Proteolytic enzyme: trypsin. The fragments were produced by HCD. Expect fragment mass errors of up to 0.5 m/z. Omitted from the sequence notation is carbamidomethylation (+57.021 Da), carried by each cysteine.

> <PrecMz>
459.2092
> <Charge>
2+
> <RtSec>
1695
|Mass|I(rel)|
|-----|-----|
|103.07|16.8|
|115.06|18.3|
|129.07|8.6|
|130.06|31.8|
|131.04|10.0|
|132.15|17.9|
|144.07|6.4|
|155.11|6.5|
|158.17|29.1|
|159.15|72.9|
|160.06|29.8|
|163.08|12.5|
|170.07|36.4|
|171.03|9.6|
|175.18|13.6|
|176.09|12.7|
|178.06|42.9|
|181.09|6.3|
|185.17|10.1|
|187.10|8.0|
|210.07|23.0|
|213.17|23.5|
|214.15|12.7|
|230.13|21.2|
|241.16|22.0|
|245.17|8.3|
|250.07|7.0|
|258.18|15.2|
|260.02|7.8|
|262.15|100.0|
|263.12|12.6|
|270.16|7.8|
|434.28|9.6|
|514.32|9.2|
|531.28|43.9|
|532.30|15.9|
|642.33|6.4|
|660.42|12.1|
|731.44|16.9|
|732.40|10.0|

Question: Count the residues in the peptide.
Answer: Residues: 8.

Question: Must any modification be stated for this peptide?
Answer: No, nothing to report.

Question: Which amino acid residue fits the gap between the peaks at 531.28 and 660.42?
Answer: A gap of 129.14 fits glutamate (E), residue mass 129.04.

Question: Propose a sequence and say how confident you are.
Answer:
1. WAEPGDSR - secure, 99%

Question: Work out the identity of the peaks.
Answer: y1 175.18 | y2 262.15 | y4 434.28 | y5 531.28 | y6 660.42 | y7 731.44 | b2 258.18 | y1-17 158.17 | y2-17 245.17 | y5-17 514.32 | y6-18 642.33 | a2 230.13 | y5+i 532.30 | y7+i 732.40

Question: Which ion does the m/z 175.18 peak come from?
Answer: Peak m/z 175.18 -> y1: the last residue (R), charge 1+.

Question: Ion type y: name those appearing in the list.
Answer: y1, y2, y4, y5, y6 and y7.